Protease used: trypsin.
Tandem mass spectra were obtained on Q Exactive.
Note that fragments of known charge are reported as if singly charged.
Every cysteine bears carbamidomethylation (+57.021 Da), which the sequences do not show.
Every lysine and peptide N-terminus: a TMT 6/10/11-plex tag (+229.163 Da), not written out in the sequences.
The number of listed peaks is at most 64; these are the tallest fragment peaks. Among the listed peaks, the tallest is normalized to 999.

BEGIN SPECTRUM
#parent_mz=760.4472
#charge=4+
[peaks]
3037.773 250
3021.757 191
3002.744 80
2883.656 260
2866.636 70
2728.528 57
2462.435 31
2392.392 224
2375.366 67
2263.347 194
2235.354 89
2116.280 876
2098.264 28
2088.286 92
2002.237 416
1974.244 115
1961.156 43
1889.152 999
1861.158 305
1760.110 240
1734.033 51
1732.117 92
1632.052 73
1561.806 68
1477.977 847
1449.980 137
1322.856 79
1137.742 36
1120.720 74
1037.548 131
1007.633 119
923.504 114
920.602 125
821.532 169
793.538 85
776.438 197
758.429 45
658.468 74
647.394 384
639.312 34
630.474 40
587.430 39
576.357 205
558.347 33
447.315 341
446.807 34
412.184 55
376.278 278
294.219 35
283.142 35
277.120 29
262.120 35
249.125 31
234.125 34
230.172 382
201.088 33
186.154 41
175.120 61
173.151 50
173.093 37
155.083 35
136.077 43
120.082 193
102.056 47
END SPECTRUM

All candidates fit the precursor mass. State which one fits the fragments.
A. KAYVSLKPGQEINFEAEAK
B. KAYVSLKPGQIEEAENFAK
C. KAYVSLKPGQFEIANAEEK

KAYVSLKPGQEINFEAEAK, candidate A. Matched fragment ions of the b and y series: 23 for A, 15 for B and 12 for C.

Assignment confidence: 99%
Fragment ions:
| m/z | ion |
|---|---|
| 376.278 | y1 |
| 447.315 | y2 |
| 576.357 | y3 |
| 647.394 | y4 |
| 776.438 | y5 |
| 923.504 | y6 |
| 1037.548 | y7 |
| 1561.806 | y12 |
| 587.430 | b1 |
| 294.219 | b1 2+ |
| 658.468 | b2 |
| 821.532 | b3 |
| 920.602 | b4 |
| 1007.633 | b5 |
| 1120.720 | b6 |
| 1477.977 | b7 |
| 1632.052 | b9 |
| 1760.110 | b10 |
| 1889.152 | b11 |
| 2002.237 | b12 |
| 2116.280 | b13 |
| 2263.347 | b14 |
| 2392.392 | b15 |
| 558.347 | y3-H2O |
| 758.429 | y5-H2O |
| 2098.264 | b13-H2O |
| 2375.366 | b15-NH3 |
| 630.474 | a2 |
| 793.538 | a3 |
| 1449.980 | a7 |
| 1732.117 | a10 |
| 1861.158 | a11 |
| 1974.244 | a12 |
| 2088.286 | a13 |
| 2235.354 | a14 |
| 155.083 | int(PG) |
| 173.093 | int(EA-CO) |
| 201.088 | int(EA) |
| 234.125 | int(NF-CO) |
| 249.125 | int(FE-CO) |
| 262.120 | int(NF) |
| 277.120 | int(FE) |
| 283.142 | int(PGQ) |
| 412.184 | int(PGQE) |
| 639.312 | int(PGQEIN) |
| 102.056 | E immonium |
| 120.082 | F immonium |
| 136.077 | Y immonium |
| 230.172 | tag ion |